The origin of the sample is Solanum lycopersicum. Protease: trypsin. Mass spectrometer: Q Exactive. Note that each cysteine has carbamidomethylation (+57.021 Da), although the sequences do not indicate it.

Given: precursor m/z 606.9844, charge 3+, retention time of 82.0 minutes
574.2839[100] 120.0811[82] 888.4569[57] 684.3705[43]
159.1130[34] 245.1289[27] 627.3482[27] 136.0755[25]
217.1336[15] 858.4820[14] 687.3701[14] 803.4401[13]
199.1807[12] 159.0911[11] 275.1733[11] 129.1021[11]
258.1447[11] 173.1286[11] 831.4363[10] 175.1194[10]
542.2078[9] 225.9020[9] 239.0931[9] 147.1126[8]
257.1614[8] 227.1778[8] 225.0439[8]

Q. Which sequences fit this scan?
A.
  RLEIDGFGPFIPSDQK: very strong

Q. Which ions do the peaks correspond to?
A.
F immonium: 120.0811
y1-H2O: 129.1021
y1: 147.1126
PF-CO internal: 217.1336
PF internal: 245.1289
y2-H2O: 257.1614
y2-NH3: 258.1447
y2: 275.1733
y5: 574.2839
b5: 627.3482
b6: 684.3705
y6: 687.3701
a7: 803.4401
b7: 831.4363
b8: 888.4569

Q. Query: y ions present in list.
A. y1, y2, y5 and y6.

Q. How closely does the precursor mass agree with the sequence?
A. +0.1 ppm, based on a calculated m/z of 606.9843.

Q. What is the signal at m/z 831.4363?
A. The peak at m/z 831.4363 is the ion b7, which here means the first 7 residues (RLEIDGF), charge 1+.

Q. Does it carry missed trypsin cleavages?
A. The number of missed sites is 1: after R1.